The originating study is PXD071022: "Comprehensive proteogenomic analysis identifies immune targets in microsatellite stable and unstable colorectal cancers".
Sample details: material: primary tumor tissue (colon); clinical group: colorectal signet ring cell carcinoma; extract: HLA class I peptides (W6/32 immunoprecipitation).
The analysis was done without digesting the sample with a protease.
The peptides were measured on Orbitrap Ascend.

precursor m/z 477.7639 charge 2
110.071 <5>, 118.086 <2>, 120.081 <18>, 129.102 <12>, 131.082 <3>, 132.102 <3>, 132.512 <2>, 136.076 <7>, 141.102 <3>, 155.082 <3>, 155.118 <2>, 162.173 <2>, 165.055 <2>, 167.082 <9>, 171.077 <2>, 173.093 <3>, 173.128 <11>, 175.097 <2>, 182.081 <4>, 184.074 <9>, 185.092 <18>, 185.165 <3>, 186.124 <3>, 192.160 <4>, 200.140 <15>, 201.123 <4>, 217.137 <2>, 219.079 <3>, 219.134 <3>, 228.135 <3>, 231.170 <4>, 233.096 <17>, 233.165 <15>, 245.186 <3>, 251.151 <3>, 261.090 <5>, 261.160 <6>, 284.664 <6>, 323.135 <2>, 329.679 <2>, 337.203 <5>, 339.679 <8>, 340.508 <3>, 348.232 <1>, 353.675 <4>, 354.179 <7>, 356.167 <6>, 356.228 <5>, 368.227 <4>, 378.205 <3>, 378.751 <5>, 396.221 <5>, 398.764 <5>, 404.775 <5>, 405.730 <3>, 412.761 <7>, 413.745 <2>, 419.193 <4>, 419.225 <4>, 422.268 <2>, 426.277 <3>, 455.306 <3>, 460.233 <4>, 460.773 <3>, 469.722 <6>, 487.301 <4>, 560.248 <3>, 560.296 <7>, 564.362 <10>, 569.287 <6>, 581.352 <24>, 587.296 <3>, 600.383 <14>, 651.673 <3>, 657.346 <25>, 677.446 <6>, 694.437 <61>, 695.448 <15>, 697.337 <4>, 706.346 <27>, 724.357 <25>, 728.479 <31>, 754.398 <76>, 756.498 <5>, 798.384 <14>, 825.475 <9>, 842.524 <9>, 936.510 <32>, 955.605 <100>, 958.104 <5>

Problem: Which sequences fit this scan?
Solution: {"EMLGRHIV": 0.99}

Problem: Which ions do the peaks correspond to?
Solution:
H immonium	110.07
y1	118.09
y2	231.17
a2	233.10
b2	261.09
b6-H2O^2+	353.68
b3-H2O	356.17
y3	368.23
b7^2+	419.23
b5-H2O	569.29
y5	581.35
b5	587.30
y6	694.44
b6-H2O	706.35
b6	724.36
y7	825.48

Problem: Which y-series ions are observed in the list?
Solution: y1, y2, y3, y5, y6 and y7.

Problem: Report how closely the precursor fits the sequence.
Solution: Calc. m/z 477.7631, error +1.6 ppm.

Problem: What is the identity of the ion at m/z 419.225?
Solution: What appears at m/z 419.225 is b7^2+, namely the first 7 residues (EMLGRHI), charge 2+.

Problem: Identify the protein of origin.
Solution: N-acetyl-D-glucosamine kinase (NAGK, Q9UJ70), residues 240 to 247.